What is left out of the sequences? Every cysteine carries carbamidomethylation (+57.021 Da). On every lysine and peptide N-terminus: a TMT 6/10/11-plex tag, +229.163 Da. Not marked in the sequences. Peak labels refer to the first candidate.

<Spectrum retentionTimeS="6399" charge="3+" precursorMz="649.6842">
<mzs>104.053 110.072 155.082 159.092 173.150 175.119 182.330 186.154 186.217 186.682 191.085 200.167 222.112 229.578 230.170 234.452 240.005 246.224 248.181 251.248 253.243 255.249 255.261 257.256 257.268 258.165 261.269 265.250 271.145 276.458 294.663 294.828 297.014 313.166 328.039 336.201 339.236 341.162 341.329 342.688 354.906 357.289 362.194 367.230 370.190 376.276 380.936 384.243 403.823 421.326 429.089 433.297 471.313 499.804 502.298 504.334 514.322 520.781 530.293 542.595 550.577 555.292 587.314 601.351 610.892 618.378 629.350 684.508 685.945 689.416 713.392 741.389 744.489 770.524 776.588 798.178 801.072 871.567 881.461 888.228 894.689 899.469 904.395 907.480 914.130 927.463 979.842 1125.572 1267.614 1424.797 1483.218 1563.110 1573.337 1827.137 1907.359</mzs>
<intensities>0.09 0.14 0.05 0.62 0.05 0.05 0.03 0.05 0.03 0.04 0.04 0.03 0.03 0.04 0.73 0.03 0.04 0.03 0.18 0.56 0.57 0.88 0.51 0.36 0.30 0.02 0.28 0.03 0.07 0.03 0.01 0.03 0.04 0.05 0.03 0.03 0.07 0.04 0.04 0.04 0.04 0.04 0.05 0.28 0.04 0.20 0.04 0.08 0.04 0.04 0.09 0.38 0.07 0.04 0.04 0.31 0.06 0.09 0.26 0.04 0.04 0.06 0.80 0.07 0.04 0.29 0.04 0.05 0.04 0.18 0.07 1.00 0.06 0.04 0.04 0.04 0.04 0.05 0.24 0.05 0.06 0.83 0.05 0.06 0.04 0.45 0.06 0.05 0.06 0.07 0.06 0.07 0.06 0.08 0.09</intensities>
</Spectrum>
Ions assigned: imm(M) = 104.053, imm(H) = 110.072, imm(W) = 159.092, tag ion = 230.170, a1 = 339.236, PGW internal = 341.162, b4++ = 342.688, b5-H2O++ = 362.194, b1 = 367.230, y1 = 376.276, y2 = 433.297, a2 = 502.298, y3 = 504.334, b7++ = 520.781, b2 = 530.293, b8-H2O++ = 555.292, b3 = 587.314, y4-NH3 = 601.351, y4 = 618.378, y5 = 689.416, a5 = 713.392, b5 = 741.389, a6 = 899.469, y7 = 907.480, b6 = 927.463
Candidates:
1) HYGPGWLSMANAGK 0.99
Chemical formula: C83[13C]8H137N21[15N]2O22S | Error: +3.6 ppm | Intensity explained: 51% | Cleavages seen: 12 of 13 | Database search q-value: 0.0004 | Protein match: Peptidyl-prolyl cis-trans isomerase (A0A3Q2C785) | Location: 132-145 | Species: Cyprinodon variegatus | Measured neutral mass: 1946.031 Da | Order taken from the database: S8-M9

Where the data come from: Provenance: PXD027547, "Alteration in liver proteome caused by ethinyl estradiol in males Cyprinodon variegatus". Material from Cyprinodon variegatus was analysed. Experimental condition: run type: fraction series; material: liver; sex: male; TMT mix: 5 ethinyl estradiol 100 ng/L pools and 5 solvent control (DMSO) pools; time: 7 days exposure. Digest: trypsin. Data acquired on LTQ Orbitrap Elite.